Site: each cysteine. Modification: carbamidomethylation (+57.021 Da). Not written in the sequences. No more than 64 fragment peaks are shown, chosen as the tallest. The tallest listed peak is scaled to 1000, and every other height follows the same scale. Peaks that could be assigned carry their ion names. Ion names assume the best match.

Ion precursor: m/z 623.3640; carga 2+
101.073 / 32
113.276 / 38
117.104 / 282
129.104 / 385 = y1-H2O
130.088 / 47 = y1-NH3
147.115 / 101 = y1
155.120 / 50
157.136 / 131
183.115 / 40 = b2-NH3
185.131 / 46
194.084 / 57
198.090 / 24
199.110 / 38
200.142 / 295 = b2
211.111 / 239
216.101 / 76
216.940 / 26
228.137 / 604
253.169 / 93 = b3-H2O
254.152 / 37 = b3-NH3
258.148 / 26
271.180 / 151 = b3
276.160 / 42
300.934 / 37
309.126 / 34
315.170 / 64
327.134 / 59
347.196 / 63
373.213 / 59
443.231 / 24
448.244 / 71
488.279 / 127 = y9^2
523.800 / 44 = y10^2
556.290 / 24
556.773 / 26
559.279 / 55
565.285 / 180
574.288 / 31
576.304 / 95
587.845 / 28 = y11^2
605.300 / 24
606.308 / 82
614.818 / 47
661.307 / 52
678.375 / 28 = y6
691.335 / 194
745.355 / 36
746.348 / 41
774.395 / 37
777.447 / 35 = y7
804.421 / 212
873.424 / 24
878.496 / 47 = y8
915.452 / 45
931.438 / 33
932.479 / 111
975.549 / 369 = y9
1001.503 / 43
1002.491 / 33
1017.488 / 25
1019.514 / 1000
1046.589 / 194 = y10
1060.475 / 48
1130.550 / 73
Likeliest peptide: AKAPTVETTTVK
Confidence in the match: very strong, 99%
Modified residues: none
Chemical formula: C54H96N14O19
Monoisotopic mass: 1244.6976 Da
Bonds covered: 7 of 11
Species: Carnobacterium maltaromaticum
Order taken from the database: E7-V11
Further peaks fit a co-eluting peptide: VQSQLDQTAEK (2+), giving 228.137 -> b2, 276.160 -> y2, 315.170 -> b3, 347.196 -> y3, 443.231 -> b4, 448.244 -> y4, 576.304 -> y5, 691.335 -> y6, 804.421 -> y7, 932.479 -> y8, 1019.514 -> y9

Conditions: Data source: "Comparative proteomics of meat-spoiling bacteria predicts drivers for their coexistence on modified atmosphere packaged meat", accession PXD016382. Recorded for this sample: material: bacterial cells; medium: meat simulation medium; time: exponential growth phase. Digest: trypsin. The spectra come from Q Exactive HF-X, and fragmentation was by HCD.